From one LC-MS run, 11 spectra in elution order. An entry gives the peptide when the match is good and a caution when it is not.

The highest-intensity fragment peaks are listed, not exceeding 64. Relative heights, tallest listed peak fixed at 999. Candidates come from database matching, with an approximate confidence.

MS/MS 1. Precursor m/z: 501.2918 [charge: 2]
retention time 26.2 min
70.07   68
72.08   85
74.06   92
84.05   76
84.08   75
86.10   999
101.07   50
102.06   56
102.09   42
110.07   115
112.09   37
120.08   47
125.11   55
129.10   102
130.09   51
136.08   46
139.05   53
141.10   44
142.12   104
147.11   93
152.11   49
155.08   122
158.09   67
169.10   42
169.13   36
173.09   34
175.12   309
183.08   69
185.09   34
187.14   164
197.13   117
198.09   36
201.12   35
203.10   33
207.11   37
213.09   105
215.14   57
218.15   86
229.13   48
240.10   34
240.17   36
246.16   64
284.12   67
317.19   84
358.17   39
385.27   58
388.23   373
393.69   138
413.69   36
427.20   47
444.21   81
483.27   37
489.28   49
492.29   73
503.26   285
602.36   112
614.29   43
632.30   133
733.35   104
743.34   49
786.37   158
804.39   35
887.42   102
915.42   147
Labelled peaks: 84.05 = Imm-Q-17, 86.10 = Imm-L/I, 101.07 = a1, 112.09 = Imm-R-17, 158.09 = y1-17, 175.12 = y1, 198.09 = b2-18, 489.28 = y3, 492.29 = p-18^2, 602.36 = y4
Candidate sequences: {"QSAILQK(cm)R": 0.25}

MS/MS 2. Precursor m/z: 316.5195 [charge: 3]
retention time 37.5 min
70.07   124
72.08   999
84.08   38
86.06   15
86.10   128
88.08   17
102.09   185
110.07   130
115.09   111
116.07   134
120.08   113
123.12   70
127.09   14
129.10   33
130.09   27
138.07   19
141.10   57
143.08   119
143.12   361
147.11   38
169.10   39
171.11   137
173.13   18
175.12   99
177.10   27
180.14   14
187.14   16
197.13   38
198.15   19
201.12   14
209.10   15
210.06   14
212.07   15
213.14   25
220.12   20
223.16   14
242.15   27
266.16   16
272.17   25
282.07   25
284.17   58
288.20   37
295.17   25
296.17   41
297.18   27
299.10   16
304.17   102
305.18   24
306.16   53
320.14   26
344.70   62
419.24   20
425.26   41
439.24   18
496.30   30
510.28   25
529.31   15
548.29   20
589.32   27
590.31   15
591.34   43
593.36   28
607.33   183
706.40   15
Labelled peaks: none
Candidate sequences: no reliable match

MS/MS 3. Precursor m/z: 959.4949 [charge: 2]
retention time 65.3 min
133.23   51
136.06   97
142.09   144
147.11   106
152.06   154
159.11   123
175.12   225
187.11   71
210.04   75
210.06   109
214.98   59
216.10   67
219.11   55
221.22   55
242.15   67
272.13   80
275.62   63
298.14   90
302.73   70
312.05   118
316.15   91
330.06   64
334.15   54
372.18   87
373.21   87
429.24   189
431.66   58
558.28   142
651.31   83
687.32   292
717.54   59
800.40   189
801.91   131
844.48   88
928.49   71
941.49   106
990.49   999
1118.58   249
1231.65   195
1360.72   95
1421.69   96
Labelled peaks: 159.11 = a1, 175.12 = y1, 298.14 = b2-18, 316.15 = b2, 372.18 = int. EIE, 429.24 = b3, 558.28 = b4, 651.31 = y7, 687.32 = b5, 800.40 = b6, 801.91 = y15^2, 928.49 = b7, 990.49 = y10, 1118.58 = y11, 1231.65 = y12, 1360.72 = y13
Candidate sequences: {"K(cm)EIEELKPEIASSGSSR": 0.75}

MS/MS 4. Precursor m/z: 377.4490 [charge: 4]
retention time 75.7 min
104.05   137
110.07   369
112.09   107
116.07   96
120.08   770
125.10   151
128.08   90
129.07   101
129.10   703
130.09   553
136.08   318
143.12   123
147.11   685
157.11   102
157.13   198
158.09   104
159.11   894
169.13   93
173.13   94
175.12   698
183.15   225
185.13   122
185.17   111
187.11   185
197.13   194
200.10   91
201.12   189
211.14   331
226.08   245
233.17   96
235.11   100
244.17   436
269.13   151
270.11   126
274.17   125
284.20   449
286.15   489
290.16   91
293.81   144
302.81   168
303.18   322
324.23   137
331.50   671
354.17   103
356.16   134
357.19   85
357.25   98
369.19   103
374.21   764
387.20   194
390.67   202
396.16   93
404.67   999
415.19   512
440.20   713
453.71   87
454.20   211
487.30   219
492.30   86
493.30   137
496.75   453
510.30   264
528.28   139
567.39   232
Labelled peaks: none
Candidate sequences: no confident match

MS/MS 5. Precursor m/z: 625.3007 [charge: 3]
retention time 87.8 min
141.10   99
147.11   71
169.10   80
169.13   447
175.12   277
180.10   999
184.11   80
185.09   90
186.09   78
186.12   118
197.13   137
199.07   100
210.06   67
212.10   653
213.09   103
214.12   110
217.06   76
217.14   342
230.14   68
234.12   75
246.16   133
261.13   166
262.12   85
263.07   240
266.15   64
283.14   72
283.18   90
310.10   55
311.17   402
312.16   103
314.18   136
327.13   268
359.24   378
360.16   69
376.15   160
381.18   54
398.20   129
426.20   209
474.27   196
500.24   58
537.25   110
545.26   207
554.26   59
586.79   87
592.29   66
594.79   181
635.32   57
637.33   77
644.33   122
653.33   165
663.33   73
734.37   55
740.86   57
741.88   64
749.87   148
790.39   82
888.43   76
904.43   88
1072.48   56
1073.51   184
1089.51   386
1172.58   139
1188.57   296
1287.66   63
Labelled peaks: 175.12 = y1, 197.13 = b2-64, 246.16 = y2, 261.13 = b2, 311.17 = int. PNV, 312.16 = b3-64, 327.13 = int. DPN, 359.24 = y3, 376.15 = b3, 426.20 = int. DPNV, 474.27 = y4, 545.26 = y9^2, 594.79 = y10^2, 635.32 = y11-18^2, 637.33 = y5, 644.33 = y11^2, 740.86 = y13-18^2, 749.87 = y13^2, 790.39 = y6, 904.43 = y7, 1072.48 = y9-17, 1089.51 = y9, 1188.57 = y10, 1287.66 = y11
Candidate sequences: {"IM(ox)DPNVVGQNH(ox)YDIAR": 0.70}

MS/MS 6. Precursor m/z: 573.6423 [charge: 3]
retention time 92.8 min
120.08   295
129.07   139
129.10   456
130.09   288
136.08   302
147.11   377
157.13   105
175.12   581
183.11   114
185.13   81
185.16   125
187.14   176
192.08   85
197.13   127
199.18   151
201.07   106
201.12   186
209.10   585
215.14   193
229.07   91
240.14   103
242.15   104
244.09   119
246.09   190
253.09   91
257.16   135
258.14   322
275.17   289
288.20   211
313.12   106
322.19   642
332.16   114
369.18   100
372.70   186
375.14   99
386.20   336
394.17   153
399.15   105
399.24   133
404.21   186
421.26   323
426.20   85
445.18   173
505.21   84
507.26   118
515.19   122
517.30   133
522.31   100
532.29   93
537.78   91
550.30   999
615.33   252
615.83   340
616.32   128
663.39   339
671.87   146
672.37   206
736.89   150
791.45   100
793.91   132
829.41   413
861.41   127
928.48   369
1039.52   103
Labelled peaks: 129.10 = y1-18, 130.09 = y1-17, 147.11 = y1, 187.14 = int. TI-28, 197.13 = int. TI-18, 209.10 = b2, 215.14 = int. TI, 242.15 = int. IQ, 257.16 = y2-18, 258.14 = y2-17, 275.17 = y2, 313.12 = int. N(-nh3)GGT, 322.19 = b3, 386.20 = y3-18, 404.21 = y3, 421.26 = b4, 517.30 = y4, 532.29 = b5-18, 550.30 = b5, 663.39 = b6, 791.45 = b7, 829.41 = y8, 928.48 = y9
Candidate sequences: {"AHLVEIQVN(-nh3)GGTIEQK": 0.70}

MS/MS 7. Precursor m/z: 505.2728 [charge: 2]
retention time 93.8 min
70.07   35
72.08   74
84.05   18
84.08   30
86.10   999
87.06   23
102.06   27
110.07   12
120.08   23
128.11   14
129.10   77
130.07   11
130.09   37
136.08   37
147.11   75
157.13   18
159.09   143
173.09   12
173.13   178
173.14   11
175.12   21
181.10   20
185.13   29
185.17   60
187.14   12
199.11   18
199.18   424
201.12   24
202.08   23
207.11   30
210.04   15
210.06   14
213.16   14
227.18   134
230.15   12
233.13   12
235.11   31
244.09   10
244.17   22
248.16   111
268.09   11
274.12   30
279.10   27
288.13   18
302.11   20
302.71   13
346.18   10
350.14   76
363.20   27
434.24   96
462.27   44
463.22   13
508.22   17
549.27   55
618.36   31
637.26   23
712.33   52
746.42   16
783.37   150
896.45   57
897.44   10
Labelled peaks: 84.08 = Imm-K-17, 86.10 = Imm-L/I, 129.10 = y1-18, 130.09 = y1-17, 136.08 = Imm-Y, 147.11 = y1, 157.13 = int. LA-28, 159.09 = Imm-W, 185.13 = int. LA, 199.18 = a2, 207.11 = int. AY-28, 227.18 = b2, 230.15 = y2-18, 235.11 = int. AY, 248.16 = y2, 274.12 = int. DW-28, 279.10 = int. YD, 288.13 = int. WT, 302.11 = int. DW, 350.14 = int. AYD, 434.24 = y3, 463.22 = int. LAYD, 549.27 = y4, 712.33 = y5, 783.37 = y6, 896.45 = y7
Candidate sequences: {"ILAYDWTK": 0.99}

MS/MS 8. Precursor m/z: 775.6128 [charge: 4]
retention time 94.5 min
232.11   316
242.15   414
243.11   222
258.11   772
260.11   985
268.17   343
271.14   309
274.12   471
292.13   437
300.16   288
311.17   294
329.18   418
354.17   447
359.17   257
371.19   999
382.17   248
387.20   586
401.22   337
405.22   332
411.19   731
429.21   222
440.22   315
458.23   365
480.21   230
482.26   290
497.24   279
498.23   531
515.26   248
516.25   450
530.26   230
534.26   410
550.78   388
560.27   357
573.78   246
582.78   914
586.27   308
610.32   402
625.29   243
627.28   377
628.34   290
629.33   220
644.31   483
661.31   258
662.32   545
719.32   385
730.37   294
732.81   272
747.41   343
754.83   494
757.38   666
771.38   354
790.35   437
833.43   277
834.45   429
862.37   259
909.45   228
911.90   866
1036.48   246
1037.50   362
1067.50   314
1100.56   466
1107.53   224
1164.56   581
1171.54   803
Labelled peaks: 232.11 = a2, 260.11 = b2, 271.14 = int. AAAG, 329.18 = y5-18^2, 359.17 = b3, 534.26 = y9^2, 550.78 = y10-64^2, 573.78 = y10-18^2, 582.78 = y10^2, 719.32 = b12^2, 754.83 = b13^2, 790.35 = b14^2, 911.90 = b17^2, 1067.50 = y9, 1100.56 = y10-64, 1164.56 = y10
Candidate sequences: {"VC(cam)VFGDQHHLDEAAAGDIPSM(ox)SADDLK(cam)K": 0.30}

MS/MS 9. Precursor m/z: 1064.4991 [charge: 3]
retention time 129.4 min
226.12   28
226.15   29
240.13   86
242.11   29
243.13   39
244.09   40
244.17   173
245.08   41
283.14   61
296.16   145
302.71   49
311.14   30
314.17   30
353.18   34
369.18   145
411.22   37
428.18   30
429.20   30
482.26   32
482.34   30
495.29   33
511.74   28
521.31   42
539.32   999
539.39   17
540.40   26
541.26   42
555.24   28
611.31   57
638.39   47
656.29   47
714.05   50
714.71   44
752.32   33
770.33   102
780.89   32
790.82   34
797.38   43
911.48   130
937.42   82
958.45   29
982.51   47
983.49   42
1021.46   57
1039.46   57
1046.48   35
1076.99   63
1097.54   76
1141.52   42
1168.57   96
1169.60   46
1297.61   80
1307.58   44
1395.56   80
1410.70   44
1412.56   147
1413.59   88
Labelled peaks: 226.15 = y2-18, 240.13 = int. PAA, 243.13 = int. EL, 244.09 = int. DAG, 244.17 = y2, 245.08 = int. DE, 296.16 = int. PPT, 314.17 = int. AEL, 428.18 = b4, 521.31 = y5-18, 539.32 = y5, 541.26 = b5, 638.39 = y6, 656.29 = b6, 752.32 = b7-18, 770.33 = b7, 797.38 = y16-17^2, 911.48 = y9, 982.51 = y10, 1021.46 = b10-18, 1039.46 = b10, 1097.54 = y11, 1168.57 = y12, 1297.61 = y13, 1395.56 = b13-17, 1410.70 = y14, 1412.56 = b13
Candidate sequences: {"TPNDLDNPTADEEPAAELEADAGSEVPPTPK via the M+1 peak": 0.90}

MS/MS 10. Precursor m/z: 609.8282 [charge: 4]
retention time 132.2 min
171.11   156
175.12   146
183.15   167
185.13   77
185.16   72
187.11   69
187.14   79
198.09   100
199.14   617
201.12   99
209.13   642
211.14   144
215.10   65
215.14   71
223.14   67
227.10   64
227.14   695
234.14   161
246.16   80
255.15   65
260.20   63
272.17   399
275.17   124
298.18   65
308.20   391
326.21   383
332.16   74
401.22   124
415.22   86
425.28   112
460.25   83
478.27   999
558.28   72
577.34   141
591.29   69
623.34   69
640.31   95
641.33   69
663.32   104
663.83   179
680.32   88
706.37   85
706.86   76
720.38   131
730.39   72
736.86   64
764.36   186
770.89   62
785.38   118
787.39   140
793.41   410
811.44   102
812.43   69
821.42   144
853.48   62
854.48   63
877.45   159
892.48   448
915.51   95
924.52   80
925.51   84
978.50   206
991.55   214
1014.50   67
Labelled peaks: 171.11 = b2, 175.12 = y1, 255.15 = y2-17, 272.17 = y2, 332.16 = y5^2, 401.22 = y3, 558.28 = y9^2, 706.86 = y12^2, 764.36 = y6, 812.43 = b8, 877.45 = y7, 978.50 = y8
Candidate sequences: {"VAAQLR(cit)GDVLPLSHTITFDEPR": 0.85, "VAAQ(deam)LRGDVLPLSHTITFDEPR": 0.10}

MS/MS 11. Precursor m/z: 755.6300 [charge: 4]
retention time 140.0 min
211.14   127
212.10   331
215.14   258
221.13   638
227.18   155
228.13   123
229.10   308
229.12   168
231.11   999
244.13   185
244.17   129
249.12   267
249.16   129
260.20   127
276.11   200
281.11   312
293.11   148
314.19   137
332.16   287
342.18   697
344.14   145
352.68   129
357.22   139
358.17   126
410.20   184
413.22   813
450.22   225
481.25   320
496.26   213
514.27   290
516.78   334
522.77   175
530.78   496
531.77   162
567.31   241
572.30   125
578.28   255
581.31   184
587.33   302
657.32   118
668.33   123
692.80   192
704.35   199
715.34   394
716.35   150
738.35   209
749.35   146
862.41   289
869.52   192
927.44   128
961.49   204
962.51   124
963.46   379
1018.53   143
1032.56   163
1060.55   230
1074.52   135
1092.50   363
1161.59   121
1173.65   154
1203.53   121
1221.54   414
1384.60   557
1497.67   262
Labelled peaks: 221.13 = a2, 231.11 = b2-18, 244.13 = y2-18, 249.12 = b2, 332.16 = b3-18, 357.22 = int. ISGV, 358.17 = y6^2, 450.22 = y4, 578.28 = y5, 657.32 = b6-17, 668.33 = y23^4, 692.80 = y11^2, 715.34 = y6, 749.35 = y12^2, 862.41 = y7, 927.44 = y16^2, 963.46 = y8, 1092.50 = y9, 1203.53 = y10-18, 1221.54 = y10, 1384.60 = y11, 1497.67 = y12
Candidate sequences: {"FTTPNLNQHISGVILYEETFHQSTDK": 0.90}

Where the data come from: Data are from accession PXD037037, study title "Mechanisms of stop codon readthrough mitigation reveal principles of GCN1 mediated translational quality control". Species listed for the study: Caenorhabditis elegans and Homo sapiens. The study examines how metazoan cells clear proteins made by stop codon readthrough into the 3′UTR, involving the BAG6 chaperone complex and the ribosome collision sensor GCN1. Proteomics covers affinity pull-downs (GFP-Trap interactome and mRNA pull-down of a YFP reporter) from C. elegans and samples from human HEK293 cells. Peptides were generated by digestion with trypsin. Spectra were acquired by HCD fragmentation; the instrument was Q Exactive HF.